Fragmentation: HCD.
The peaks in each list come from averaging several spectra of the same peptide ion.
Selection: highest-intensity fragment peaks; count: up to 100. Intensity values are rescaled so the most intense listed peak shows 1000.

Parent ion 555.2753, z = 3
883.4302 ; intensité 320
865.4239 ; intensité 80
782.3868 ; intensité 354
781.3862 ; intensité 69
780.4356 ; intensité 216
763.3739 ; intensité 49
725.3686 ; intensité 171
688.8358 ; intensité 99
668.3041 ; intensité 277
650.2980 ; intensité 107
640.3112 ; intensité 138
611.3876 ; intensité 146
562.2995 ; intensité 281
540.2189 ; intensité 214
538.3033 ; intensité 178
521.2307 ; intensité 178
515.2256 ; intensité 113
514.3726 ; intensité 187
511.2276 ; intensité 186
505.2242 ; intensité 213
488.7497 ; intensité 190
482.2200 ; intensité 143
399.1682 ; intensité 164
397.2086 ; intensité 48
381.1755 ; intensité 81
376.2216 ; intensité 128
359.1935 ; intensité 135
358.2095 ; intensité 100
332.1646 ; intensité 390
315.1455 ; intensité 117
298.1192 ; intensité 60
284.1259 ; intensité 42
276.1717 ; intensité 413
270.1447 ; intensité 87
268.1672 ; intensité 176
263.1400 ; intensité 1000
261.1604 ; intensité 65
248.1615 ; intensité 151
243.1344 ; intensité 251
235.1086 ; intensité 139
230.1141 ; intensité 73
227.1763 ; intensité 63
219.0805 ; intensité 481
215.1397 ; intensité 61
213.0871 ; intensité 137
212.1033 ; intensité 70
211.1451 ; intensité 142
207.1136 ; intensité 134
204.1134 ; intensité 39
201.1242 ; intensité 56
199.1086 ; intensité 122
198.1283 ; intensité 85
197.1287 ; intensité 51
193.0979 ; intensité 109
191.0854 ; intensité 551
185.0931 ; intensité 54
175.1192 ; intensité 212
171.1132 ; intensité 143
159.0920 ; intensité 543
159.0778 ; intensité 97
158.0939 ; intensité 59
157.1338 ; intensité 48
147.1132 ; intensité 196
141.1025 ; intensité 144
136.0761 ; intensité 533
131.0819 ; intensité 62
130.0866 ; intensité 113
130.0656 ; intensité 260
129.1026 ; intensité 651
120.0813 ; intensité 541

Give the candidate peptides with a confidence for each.
* TPAPDWLTGYWQTK - 99%

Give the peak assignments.
129.1026 y1-H2O, 130.0866 y1-NH3, 136.0761 immonium Y, 147.1132 y1, 159.0920 immonium W, 171.1132 a2, 199.1086 b2, 248.1615 y2, 270.1447 b3, 284.1259 int APD, 358.2095 y3-H2O, 359.1935 y3-NH3, 376.2216 y3, 381.1755 int PAPD, 399.1682 int PDW, 482.2200 b5, 562.2995 y4, 640.3112 y10-H2O²⁺, 650.2980 b6-H2O, 668.3041 b6, 688.8358 y11-H2O²⁺, 725.3686 y5, 763.3739 b7-H2O, 781.3862 b7, 782.3868 y6, 865.4239 y7-H2O, 883.4302 y7